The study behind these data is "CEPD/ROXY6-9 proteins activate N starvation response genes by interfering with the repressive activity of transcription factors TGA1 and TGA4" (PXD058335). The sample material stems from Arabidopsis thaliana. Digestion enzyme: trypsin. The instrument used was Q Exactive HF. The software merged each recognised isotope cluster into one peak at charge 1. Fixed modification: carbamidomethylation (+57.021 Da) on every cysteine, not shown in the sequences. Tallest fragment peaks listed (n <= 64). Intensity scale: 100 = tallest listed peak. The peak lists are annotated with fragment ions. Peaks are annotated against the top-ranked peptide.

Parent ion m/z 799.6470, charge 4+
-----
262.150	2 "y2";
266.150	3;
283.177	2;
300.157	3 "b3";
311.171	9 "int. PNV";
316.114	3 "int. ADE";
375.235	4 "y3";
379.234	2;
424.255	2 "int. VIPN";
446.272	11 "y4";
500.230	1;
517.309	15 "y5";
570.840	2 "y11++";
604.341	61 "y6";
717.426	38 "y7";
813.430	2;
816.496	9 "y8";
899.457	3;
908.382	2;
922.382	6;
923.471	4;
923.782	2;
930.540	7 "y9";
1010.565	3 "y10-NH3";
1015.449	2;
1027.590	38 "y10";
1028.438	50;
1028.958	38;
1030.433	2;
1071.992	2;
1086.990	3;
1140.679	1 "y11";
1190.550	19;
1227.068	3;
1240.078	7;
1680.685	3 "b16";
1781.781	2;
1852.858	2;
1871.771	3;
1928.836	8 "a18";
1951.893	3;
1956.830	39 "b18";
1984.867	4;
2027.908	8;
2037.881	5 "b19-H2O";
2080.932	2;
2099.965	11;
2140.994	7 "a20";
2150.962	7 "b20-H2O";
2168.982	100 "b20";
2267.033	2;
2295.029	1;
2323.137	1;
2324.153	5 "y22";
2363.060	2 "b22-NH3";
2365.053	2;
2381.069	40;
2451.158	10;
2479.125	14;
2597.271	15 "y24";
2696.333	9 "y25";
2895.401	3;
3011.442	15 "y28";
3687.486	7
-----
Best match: LADEAVCIGEAPSNQSYLVIPNVLSAAISR with a calcium ion in place of two protons (+37.947 Da) (unlocalised)
Confidence in the match: high, 90%